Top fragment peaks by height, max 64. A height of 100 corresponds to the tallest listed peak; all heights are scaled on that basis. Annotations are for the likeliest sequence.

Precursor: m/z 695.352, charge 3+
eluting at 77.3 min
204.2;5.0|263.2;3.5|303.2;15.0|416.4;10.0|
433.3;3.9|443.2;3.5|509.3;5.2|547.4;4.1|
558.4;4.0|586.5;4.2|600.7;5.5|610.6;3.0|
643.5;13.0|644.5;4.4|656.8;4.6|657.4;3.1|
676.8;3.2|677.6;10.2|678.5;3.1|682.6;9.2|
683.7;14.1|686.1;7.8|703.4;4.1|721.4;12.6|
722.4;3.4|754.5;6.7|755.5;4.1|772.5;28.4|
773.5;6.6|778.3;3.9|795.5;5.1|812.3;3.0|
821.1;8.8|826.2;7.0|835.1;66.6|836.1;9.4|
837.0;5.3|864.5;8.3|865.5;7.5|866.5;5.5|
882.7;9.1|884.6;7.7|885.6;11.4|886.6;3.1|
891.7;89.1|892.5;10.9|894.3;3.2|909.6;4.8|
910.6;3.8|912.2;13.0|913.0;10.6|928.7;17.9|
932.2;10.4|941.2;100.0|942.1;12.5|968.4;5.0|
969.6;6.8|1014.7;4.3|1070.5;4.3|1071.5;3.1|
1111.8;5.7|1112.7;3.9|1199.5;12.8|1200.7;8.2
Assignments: y2 204.2; y3 303.2; y4 416.4; b4 443.2; b5 558.4; y6 643.5; y6 13C 644.5; y12++ 682.6; b6-H2O 703.4; b6 or b12++ 721.4; y7-H2O 754.5; y7-H2O 13C 755.5; y7 772.5; y7 13C 773.5; b13++ 778.3; b14++ 835.1; b15-H2O++ 882.7; b7 884.6; y8 885.6; y8 13C 886.6; b15++ 891.7; y16++ 928.7; b16-H2O++ 932.2; b16++ 941.2; b17++ 969.6; y9 1014.7; b9 1070.5; b9 13C 1071.5; b10 1199.5
Call: VETIDYYGEEIENILVGK
Confidence: firm
Mods: none; Share of listed intensity explained: 68%; Bond coverage: 14 of 17; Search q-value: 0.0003; Source protein: Phenylalanine--tRNA ligase beta subunit (pheT, Q189P6); Position in protein: 32-49; Protein's organism: Clostridioides difficile; Measured neutral mass: 2083.034 Da; Stretches of unproven order: V1-E2, T3-I4, G8-E9

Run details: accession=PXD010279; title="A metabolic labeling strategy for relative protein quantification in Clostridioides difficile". The specimen is from Clostridioides difficile 630. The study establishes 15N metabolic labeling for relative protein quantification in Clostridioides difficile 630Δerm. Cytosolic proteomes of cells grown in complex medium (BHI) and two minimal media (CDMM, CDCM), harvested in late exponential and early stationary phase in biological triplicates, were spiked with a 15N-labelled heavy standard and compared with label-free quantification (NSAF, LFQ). Sample conditions: strain: 630Δerm; material: cells; extract: cytosolic protein fraction; medium: brain heart infusion (BHI) complex medium; time: late exponential phase; internal standard: 15N-labelled cells grown on 15N-CDCM. The digesting enzyme was trypsin. The spectra come from LTQ Orbitrap Velos, and fragmentation was by CID. The fragment scans are low resolution (about ±0.5 m/z).